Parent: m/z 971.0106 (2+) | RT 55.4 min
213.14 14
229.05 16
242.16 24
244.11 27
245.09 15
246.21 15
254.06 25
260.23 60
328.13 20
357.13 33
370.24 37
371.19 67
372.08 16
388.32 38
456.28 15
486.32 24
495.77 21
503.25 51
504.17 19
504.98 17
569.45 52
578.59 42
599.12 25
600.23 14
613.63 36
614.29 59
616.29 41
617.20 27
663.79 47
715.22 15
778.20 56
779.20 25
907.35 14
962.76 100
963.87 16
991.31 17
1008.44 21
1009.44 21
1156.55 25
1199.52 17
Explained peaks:
- y2 +LK, 260.23
- y3 +Q, 388.32
- y4 +D, 503.25
- y5 +L, 616.29
- y6 +V, 715.22
- b2 +RP, 254.06
- b6, 778.20
- b7 +E, 907.35
- b8 +T, 1008.44
- b9++ +F, 578.59
- y2-H2O, 242.16
- y3-H2O, 370.24
- y4-NH3, 486.32
- b8-NH3, 991.31
- y4 isotope, 504.17
- b6 isotope, 779.20
Proposed peptide: RPFVYDETFAVLDQLK (99%)
Modifications: none | Calculated monoisotopic mass: 1940.0044 Da | Bonds covered: 10 of 15 | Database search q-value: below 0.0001 | Precursor neutral mass: 1940.007 Da | Order taken from the database: R1-P2, F3-D6, L15-K16

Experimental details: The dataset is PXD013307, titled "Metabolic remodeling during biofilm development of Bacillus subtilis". This one is from Bacillus subtilis subsp. subtilis NCIB 3610 = ATCC 6051 = DSM 10. Sample conditions: strain: NCIB 3610; material: pellicle biofilm cells; time: 28 h. For digestion, trypsin was used. Fragmented using HCD. Fragment m/z values are accurate only to about 0.5.